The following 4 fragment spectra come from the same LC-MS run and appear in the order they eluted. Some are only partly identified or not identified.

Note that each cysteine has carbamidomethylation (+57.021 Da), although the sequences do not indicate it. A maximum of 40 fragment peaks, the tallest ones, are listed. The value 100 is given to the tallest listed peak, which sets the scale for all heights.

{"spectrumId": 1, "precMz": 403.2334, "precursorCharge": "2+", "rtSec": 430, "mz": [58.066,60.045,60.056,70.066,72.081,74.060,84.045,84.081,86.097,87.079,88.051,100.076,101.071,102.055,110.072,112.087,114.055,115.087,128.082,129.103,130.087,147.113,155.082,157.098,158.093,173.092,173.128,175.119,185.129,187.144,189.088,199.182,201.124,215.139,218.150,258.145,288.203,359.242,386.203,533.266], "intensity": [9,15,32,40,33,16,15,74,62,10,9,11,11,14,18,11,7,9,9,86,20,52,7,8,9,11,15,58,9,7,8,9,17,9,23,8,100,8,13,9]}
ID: no reliable match

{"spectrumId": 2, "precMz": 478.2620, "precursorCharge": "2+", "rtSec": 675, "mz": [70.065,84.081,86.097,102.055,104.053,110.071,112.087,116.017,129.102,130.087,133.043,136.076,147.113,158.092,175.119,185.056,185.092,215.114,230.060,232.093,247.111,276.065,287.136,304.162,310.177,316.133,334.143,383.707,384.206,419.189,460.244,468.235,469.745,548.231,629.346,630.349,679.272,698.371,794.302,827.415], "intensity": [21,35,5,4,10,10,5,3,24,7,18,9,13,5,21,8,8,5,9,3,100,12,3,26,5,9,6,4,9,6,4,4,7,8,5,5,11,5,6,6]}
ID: KETSSLYK
Estimated probability: 90%
What each peak is:
  84.081 immonium K-NH3
  86.097 immonium L/I
  102.055 immonium E
  129.102 y1-H2O
  130.087 y1-NH3
  136.076 immonium Y
  147.113 y1
  310.177 y2
  469.745 p-NH3++
  698.371 y6
  827.415 y7
Probable second peptide in the scan: CDMEDER [z=2] - y1 175.119, b2 276.065, y2 304.162, y3 419.189, y4 548.231, y5 679.272, y6 794.302

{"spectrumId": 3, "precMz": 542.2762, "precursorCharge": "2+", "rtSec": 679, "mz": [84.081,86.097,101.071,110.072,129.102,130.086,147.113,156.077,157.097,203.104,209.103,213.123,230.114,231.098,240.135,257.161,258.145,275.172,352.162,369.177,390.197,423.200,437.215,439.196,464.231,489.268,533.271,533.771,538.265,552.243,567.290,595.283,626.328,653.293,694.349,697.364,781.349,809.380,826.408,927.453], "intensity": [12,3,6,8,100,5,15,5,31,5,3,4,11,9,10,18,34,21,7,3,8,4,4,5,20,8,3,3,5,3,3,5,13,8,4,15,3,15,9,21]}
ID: GVTEAHVDQK
Estimated probability: 99%
What each peak is:
  84.081 immonium K-NH3
  101.071 immonium Q
  110.072 immonium H
  129.102 a2
  130.086 y1-NH3
  147.113 y1
  157.097 b2
  203.104 TE-CO internal
  209.103 AH internal
  231.098 TE internal
  240.135 b3-H2O
  257.161 y2-H2O
  258.145 b3
  275.172 y2
  352.162 HVD internal
  369.177 b4-H2O
  390.197 y3
  423.200 AHVD internal
  437.215 EAHV internal
  439.196 TEAH internal
  464.231 y8++
  489.268 y4
  533.271 p-H2O++
  533.771 p-H2O++ isotope
  567.290 a6
  595.283 b6
  626.328 y5
  694.349 b7
  697.364 y6
  809.380 b8
  826.408 y7
  927.453 y8

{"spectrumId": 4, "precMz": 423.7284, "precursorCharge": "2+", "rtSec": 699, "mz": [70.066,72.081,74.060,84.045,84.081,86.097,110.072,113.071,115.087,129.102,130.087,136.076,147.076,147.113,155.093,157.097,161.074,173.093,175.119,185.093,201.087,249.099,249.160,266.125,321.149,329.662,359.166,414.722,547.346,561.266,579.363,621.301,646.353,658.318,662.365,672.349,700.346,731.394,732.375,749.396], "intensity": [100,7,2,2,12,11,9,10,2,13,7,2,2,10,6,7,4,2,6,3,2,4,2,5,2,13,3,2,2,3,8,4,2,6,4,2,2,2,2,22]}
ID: PSDRPFK
Estimated probability: 95%
What each peak is:
  70.066 immonium P
  84.081 immonium K-NH3
  129.102 y1-H2O
  130.087 y1-NH3
  147.113 y1
  157.097 a2
  185.093 b2
  359.166 SDR internal
  414.722 p-H2O++
  662.365 y5
  672.349 a6
  700.346 b6
  731.394 y6-H2O
  732.375 y6-NH3
  749.396 y6

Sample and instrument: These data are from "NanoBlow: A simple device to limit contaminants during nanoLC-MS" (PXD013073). This sample is of Mus musculus origin. Conditions of this sample: material: brain tryptic digest; dose: 500 ng peptide injected. Protein cleavage by trypsin. The spectra come from Q Exactive, and fragmentation was by HCD.